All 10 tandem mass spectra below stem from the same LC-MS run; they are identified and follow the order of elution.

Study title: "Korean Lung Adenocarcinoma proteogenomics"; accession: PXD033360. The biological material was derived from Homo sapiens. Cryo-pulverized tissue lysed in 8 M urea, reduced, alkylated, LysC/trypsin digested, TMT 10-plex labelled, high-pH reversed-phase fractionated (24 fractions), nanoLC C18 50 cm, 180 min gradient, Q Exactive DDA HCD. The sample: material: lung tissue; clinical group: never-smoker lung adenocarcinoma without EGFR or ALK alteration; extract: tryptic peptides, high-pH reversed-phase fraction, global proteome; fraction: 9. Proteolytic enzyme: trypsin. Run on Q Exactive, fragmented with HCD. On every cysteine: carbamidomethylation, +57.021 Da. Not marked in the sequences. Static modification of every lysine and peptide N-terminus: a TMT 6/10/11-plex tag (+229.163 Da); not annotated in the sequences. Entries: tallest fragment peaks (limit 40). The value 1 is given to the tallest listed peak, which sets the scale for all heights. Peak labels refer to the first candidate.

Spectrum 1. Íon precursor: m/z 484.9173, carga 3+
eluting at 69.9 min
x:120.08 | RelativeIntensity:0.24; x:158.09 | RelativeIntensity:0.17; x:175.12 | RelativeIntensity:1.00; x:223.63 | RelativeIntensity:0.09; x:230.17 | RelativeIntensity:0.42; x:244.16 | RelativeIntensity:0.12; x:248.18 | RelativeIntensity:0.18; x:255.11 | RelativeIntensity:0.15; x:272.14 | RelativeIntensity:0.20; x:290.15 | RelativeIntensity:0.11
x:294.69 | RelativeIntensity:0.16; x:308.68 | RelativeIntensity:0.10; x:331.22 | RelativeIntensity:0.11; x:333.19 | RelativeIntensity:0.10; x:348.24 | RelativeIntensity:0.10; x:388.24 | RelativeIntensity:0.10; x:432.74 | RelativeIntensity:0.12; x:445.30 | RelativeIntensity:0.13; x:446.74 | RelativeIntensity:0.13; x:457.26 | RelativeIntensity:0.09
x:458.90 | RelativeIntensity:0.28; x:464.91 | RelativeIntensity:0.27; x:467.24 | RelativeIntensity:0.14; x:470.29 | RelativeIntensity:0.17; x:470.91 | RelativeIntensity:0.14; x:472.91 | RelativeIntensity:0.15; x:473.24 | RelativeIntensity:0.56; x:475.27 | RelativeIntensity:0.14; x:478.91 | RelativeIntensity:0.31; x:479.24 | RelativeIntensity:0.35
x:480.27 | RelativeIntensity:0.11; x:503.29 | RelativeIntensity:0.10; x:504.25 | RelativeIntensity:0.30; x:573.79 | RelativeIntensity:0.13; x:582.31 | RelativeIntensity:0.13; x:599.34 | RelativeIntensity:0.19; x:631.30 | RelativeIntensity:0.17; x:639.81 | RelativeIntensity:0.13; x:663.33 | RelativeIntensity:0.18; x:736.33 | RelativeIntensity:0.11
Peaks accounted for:
mz,ion
175.12,y1
290.15,y2
223.63,y3^2
331.22,b1
244.16,b2^2
308.68,b3^2
446.74,b5^2
504.25,b6^2
582.31,b7^2
639.81,b8^2
158.09,y1-17
272.14,y2-18
470.29,b2-17
599.34,b3-17
573.79,b7-17^2
631.30,b8-17^2
478.91,precursor-18^3
479.24,precursor-17^3
120.08,immonium F
230.17,tag ion
Hits:
- TREFEDRDR	0.99
Theoretical neutral mass: 1451.7320 Da
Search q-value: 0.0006
Protein: Core-binding factor subunit beta (CBFB, Q13951)
Order not shown by the fragments: F4-E5

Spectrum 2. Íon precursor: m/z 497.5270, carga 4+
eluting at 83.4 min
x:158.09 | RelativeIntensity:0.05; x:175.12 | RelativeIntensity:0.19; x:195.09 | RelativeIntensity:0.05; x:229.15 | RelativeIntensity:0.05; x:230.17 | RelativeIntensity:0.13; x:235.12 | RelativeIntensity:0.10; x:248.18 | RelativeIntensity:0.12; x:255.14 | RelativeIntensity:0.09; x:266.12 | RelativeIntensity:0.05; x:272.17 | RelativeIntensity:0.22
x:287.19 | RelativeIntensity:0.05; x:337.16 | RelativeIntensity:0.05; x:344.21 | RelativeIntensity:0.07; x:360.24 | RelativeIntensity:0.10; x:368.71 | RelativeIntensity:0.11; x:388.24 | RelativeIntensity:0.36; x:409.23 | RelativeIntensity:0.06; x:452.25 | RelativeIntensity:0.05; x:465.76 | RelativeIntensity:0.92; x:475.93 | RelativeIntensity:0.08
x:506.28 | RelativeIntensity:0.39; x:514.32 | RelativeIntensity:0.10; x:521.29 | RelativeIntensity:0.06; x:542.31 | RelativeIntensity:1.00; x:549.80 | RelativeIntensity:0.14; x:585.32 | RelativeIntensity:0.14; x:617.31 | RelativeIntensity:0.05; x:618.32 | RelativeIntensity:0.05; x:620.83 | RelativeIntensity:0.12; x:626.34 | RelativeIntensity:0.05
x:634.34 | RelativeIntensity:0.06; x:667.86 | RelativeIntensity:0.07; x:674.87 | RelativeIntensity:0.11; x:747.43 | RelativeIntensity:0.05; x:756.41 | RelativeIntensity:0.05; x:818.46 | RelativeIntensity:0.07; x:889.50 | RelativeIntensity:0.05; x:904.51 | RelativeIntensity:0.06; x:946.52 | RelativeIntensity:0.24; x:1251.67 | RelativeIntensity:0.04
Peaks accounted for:
mz,ion
175.12,y1
272.17,y2
409.23,y3
506.28,y4
634.34,y5
747.43,y6
818.46,y7
889.50,y8
946.52,y9
1251.67,y12
626.34,y12^2
674.87,y13^2
287.19,b1
388.24,b2
542.31,b4
904.51,b8
521.29,b9^2
549.80,b10^2
585.32,b11^2
620.83,b12^2
158.09,y1-17
255.14,y2-17
617.31,y5-17
360.24,a2
514.32,a4
195.09,int(HG)
235.12,int(PH)
266.12,int(AHG)
337.16,int(AHGA)
230.17,tag ion
Hits:
- GTPGPPPAHGAALQPHPR	0.99
Theoretical neutral mass: 1986.0751 Da
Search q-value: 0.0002
Protein: Thyroid receptor-interacting protein 6 (TRIP6, Q15654)
Order not shown by the fragments: P3-G4, P7-A8

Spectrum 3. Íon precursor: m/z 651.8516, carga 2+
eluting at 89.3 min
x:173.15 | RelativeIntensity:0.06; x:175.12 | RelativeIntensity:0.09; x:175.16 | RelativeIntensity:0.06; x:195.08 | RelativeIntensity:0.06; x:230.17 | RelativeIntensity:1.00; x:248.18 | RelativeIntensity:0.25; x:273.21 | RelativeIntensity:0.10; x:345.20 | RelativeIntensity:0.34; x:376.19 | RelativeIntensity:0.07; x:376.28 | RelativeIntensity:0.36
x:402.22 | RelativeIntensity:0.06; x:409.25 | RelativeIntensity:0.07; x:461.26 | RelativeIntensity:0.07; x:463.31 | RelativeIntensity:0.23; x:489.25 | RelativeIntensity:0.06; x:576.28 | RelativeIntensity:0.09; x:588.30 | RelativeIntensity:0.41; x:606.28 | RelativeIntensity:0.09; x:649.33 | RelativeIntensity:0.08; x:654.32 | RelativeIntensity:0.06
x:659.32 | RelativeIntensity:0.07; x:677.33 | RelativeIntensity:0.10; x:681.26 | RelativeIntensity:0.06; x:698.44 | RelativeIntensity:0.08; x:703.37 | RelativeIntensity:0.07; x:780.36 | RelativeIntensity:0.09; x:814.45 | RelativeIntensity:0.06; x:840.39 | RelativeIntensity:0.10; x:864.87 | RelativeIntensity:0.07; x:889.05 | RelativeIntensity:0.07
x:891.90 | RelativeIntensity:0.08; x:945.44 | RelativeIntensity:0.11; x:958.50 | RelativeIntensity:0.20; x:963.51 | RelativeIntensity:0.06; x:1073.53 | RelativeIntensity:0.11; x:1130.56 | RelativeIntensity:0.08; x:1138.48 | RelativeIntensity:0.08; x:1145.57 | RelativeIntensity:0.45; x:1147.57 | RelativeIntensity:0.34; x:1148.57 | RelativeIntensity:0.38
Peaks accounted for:
mz,ion
376.28,y1
463.31,y2
814.45,y5
958.50,y7
345.20,b1
402.22,b2
489.25,b3
576.28,b4
677.33,b5
840.39,b6
659.32,b5-18
461.26,a3
649.33,a5
230.17,tag ion
Hits:
- DGSSTYSK	0.99
Theoretical neutral mass: 1301.6869 Da
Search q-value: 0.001
Protein: Protein THEMIS2 (THEMIS2, Q5TEJ8)
Order not shown by the fragments: none

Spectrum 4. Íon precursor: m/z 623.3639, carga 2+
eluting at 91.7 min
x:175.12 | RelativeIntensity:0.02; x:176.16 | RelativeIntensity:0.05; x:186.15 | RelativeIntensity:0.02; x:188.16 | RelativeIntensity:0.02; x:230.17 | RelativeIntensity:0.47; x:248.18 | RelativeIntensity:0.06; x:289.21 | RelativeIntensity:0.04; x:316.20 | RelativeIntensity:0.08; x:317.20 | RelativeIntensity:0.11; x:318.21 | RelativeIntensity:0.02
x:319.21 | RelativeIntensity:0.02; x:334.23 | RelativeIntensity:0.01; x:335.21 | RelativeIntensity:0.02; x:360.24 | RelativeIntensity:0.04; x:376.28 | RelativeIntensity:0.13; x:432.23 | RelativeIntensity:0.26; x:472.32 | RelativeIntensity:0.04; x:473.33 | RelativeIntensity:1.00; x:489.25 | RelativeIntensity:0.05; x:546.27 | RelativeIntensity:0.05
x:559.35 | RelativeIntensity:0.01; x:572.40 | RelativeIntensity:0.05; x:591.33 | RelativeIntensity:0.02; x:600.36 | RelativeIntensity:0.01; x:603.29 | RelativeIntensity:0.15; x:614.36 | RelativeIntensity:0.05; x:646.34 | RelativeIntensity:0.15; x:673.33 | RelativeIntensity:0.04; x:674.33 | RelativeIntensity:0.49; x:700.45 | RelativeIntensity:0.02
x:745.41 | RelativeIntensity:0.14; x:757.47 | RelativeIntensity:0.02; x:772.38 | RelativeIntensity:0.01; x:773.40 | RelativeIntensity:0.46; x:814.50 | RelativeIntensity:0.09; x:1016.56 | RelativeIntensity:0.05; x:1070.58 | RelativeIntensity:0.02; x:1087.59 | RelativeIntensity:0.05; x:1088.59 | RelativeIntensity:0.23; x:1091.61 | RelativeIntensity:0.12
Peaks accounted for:
mz,ion
376.28,y1
473.33,y2
572.40,y3
700.45,y5
757.47,y6
814.50,y7
317.20,b1
432.23,b2
489.25,b3
546.27,b4
603.29,b5
674.33,b6
773.40,b7
289.21,a1
646.34,a6
745.41,a7
614.36,precursor-18^2
230.17,tag ion
Hits:
- SDGGGAVPK	0.99
Theoretical neutral mass: 1244.7130 Da
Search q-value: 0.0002
Protein: F-actin-uncapping protein LRRC16A (CARMIL1, Q5VZK9)
Order not shown by the fragments: none

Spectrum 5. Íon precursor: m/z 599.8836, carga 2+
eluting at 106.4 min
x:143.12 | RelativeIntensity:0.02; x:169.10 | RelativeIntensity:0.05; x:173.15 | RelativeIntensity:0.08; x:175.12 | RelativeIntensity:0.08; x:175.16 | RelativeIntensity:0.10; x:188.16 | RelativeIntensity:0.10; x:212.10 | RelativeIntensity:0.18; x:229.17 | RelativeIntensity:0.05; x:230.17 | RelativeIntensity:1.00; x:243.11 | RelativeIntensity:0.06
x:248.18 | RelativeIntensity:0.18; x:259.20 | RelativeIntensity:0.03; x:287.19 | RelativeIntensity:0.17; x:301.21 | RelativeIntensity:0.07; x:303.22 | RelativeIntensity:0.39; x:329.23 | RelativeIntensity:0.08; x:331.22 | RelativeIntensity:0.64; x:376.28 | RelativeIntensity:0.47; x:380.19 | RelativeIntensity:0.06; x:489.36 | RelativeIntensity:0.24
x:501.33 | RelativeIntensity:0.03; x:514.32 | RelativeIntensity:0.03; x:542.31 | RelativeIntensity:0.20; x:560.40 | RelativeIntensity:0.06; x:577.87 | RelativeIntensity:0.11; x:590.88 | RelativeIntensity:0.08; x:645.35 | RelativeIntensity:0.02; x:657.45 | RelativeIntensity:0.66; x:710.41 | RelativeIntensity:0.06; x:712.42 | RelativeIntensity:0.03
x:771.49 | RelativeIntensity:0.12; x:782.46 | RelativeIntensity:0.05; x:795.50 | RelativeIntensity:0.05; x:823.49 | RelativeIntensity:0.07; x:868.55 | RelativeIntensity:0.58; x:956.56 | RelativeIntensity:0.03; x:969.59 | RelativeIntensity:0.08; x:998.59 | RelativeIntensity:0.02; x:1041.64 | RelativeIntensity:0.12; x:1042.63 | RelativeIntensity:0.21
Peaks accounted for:
mz,ion
376.28,y1
489.36,y2
560.40,y3
657.45,y4
329.23,y4^2
771.49,y5
868.55,y6
331.22,b1
542.31,b3
710.41,b5
823.49,b6
303.22,a1
514.32,a3
795.50,a6
590.88,precursor-18^2
169.10,int(PA)
212.10,int(PN)
380.19,int(PNPA)
230.17,tag ion
Hits:
- TPNPALK	0.99
Theoretical neutral mass: 1197.7487 Da
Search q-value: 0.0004
Protein: Chondroitin sulfate proteoglycan 4 (CSPG4, Q6UVK1)
Order not shown by the fragments: none

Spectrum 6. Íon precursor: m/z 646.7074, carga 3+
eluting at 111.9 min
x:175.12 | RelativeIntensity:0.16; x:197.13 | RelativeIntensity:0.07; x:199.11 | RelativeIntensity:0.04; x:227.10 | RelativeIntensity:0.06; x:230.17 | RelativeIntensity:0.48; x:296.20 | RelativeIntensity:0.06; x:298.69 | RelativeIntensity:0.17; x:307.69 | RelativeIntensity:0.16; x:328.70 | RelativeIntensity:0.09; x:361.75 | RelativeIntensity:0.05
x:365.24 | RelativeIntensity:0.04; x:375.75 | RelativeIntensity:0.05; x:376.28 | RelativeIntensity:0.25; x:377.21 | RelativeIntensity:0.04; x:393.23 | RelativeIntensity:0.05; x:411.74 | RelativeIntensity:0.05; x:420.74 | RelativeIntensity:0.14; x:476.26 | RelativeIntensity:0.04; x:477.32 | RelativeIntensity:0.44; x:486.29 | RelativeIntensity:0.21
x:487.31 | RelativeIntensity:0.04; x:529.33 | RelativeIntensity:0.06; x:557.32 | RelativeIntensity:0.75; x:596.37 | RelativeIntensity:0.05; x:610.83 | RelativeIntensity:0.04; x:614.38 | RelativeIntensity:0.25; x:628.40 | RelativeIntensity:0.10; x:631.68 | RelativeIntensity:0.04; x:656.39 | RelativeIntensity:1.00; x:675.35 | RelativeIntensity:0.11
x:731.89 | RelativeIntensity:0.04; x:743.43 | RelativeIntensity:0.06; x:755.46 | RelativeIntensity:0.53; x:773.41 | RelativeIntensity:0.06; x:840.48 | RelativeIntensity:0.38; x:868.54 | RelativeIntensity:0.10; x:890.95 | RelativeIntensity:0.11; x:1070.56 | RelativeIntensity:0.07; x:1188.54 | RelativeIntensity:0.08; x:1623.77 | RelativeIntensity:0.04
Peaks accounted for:
mz,ion
376.28,y1
477.32,y2
614.38,y3
307.69,y3^2
743.43,y4
840.48,y5
420.74,y5^2
1070.56,y7
486.29,b4
557.32,b5
656.39,b6
755.46,b7
868.54,b8
596.37,y3-18
298.69,y3-18^2
411.74,y5-18^2
476.26,y6-18^2
529.33,a5
628.40,a6
199.11,int(EP-28)
227.10,int(EP)
230.17,tag ion
Hits:
- AGGAAVVITEPEHTK	0.99
Theoretical neutral mass: 1937.0988 Da
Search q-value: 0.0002
Protein: Protein RCC2 (RCC2, Q9P258)
Order not shown by the fragments: A1-A4, T9-E10

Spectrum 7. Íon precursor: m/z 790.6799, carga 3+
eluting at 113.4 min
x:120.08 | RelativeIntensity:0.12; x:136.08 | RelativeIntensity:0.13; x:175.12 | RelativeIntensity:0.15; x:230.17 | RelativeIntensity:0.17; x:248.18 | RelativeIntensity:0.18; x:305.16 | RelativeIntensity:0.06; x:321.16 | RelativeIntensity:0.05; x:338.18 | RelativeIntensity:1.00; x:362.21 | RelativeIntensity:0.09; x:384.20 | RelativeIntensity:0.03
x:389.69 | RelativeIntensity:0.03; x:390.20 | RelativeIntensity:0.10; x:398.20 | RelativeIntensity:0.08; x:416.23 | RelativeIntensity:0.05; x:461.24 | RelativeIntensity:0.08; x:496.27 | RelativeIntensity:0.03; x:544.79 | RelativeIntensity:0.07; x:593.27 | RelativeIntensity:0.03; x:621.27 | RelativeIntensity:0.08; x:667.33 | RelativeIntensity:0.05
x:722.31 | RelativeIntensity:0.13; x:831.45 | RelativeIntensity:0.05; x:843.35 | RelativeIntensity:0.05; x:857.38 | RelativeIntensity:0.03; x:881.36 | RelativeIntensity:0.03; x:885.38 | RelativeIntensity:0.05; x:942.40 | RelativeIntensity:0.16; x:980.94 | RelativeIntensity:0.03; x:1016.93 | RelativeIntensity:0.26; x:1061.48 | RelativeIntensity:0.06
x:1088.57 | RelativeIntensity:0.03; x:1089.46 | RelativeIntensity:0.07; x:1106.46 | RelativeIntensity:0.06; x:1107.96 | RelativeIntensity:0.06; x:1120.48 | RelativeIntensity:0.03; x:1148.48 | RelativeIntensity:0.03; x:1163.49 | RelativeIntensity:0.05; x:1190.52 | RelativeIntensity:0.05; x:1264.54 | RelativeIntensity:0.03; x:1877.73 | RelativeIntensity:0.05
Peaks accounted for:
mz,ion
175.12,y1
338.18,y2
305.16,y4^2
390.20,b1
461.24,b2
621.27,b3
722.31,b4
885.38,b5
942.40,b6
1089.46,b7
1190.52,b8
1016.93,b15^2
321.16,y2-17
881.36,y6-17
1106.46,y8-17
1163.49,y9-17
1264.54,y10-17
362.21,a1
593.27,a3
857.38,a5
120.08,immonium F
136.08,immonium Y
230.17,tag ion
Hits:
- CACTYGFTGPQCERDYR	0.99
Theoretical neutral mass: 2369.0190 Da
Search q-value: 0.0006
Protein: Fibrillin-1 (FBN1, P35555)
Order not shown by the fragments: G9-E13, R14-D15

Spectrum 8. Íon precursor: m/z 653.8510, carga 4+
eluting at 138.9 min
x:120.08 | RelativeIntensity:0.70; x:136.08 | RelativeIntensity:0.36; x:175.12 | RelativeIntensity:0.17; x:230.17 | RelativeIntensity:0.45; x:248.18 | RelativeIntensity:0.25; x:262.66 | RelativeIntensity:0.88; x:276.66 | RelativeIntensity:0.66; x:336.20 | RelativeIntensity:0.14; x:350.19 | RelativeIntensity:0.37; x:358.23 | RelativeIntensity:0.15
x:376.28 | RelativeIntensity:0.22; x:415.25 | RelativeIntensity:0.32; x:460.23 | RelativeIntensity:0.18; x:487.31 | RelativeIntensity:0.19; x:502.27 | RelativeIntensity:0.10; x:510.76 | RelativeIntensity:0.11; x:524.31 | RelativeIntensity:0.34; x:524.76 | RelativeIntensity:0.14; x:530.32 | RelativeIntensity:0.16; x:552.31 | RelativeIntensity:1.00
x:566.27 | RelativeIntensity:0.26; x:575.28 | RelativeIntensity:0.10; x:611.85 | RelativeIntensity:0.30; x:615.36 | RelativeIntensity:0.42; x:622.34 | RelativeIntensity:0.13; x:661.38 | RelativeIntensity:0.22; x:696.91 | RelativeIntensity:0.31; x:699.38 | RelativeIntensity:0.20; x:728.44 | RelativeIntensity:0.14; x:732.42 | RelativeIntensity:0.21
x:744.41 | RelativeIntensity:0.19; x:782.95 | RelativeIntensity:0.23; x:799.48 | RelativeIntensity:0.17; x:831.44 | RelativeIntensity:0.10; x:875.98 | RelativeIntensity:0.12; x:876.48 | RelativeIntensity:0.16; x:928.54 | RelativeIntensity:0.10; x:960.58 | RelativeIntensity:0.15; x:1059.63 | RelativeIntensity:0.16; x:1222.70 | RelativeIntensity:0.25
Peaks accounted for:
mz,ion
376.28,y1
960.58,y6
1059.63,y7
530.32,y7^2
1222.70,y8
611.85,y8^2
661.38,y9^2
696.91,y10^2
732.42,y11^2
782.95,y12^2
875.98,y14^2
358.23,b1
415.25,b2
552.31,b3
276.66,b3^2
699.38,b4
350.19,b4^2
460.23,b6^2
524.76,b7^2
575.28,b8^2
566.27,b8-18^2
524.31,a3
120.08,immonium F
136.08,immonium Y
230.17,tag ion
876.48,y14^2+i
Hits:
- QGHFYGETAAVYVAVEERK	0.99
Theoretical neutral mass: 2611.3800 Da
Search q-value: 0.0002
Protein: Polymeric immunoglobulin receptor (PIGR, P01833)
Order not shown by the fragments: A14-R18

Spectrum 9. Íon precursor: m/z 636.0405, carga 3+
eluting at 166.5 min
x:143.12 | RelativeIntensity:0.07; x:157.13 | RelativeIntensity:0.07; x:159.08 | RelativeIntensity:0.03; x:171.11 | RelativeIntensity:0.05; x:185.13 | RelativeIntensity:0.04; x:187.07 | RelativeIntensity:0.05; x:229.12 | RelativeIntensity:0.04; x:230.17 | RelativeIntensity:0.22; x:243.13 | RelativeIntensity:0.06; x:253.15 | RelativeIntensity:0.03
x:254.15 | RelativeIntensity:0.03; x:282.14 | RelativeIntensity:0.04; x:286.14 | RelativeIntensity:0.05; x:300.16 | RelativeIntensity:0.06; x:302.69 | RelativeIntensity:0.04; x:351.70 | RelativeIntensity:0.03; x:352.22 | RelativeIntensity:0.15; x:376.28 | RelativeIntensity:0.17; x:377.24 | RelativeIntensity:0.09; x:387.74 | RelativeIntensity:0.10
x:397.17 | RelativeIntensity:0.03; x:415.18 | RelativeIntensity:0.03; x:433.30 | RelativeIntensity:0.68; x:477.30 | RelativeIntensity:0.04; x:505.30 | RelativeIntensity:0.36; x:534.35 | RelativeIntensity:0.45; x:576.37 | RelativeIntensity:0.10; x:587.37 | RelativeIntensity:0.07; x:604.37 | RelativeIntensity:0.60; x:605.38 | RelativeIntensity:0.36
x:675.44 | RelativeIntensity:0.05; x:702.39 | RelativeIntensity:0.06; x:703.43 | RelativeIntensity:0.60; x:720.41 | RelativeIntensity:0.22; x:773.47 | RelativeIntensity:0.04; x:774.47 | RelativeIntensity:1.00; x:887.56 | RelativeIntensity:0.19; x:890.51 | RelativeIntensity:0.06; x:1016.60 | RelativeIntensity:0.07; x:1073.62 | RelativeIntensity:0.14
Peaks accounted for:
mz,ion
376.28,y1
433.30,y2
534.35,y3
605.38,y4
720.41,y5
890.51,y7
377.24,b1
505.30,b2
604.37,b3
703.43,b4
774.47,b5
887.56,b6
1016.60,b7
1073.62,b8
587.37,y4-18
702.39,y5-18
351.70,y5-18^2
477.30,a2
576.37,a3
675.44,a4
143.12,int(VA-28)
157.13,int(AI-28)
159.08,int(TG)
171.11,int(VA)
185.13,int(AI)
187.07,int(EG)
229.12,int(LD)
243.13,int(IE)
282.14,int(IEG-18)
286.14,int(GLD)
300.16,int(IEG)
415.18,int(EGLD)
230.17,tag ion
Hits:
- FQVVAIEGLDATGK	0.99
Theoretical neutral mass: 1905.0977 Da
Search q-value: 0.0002
Protein: UMP-CMP kinase 2, mitochondrial (CMPK2, Q5EBM0)
Order not shown by the fragments: none

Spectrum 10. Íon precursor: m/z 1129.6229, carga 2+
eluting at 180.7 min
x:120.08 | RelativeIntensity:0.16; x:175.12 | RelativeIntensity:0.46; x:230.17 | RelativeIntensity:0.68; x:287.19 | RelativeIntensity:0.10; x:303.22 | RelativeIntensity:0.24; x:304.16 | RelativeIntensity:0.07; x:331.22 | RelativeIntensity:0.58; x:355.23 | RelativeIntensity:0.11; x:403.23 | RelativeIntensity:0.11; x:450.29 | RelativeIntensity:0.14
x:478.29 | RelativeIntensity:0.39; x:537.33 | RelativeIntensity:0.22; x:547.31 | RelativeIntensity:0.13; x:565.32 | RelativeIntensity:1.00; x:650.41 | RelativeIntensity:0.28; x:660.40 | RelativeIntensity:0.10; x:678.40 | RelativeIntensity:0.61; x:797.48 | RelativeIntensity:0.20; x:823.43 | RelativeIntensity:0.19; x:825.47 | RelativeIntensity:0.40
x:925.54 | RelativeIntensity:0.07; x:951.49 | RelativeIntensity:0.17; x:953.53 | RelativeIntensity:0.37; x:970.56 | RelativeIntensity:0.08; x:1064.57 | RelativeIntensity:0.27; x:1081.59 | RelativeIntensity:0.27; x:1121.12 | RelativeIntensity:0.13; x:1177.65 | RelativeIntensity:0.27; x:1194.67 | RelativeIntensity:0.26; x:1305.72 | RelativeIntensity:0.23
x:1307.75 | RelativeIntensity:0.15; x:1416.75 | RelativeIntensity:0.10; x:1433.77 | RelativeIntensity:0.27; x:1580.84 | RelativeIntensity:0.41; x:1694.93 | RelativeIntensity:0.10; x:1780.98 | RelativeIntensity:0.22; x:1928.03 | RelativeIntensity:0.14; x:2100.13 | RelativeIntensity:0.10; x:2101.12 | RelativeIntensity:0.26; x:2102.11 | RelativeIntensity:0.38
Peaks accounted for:
mz,ion
175.12,y1
304.16,y2
403.23,y3
823.43,y7
951.49,y8
1064.57,y9
1177.65,y10
1305.72,y11
1433.77,y12
1580.84,y13
1780.98,y15
1928.03,y16
331.22,b1
478.29,b2
565.32,b3
678.40,b4
825.47,b5
953.53,b6
1081.59,b7
1194.67,b8
1307.75,b9
1416.75,y12-17
547.31,b3-18
660.40,b4-18
303.22,a1
450.29,a2
537.33,a3
650.41,a4
797.48,a5
925.54,a6
1121.12,precursor-17^2
355.23,int(QLI)
120.08,immonium F
230.17,tag ion
Hits:
- TFSLFQQLIQSSFVVER	0.99
Theoretical neutral mass: 2257.2310 Da
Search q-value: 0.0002
Protein: Signal transducer and activator of transcription 1-alpha/beta (STAT1, P42224)
Order not shown by the fragments: S11-V14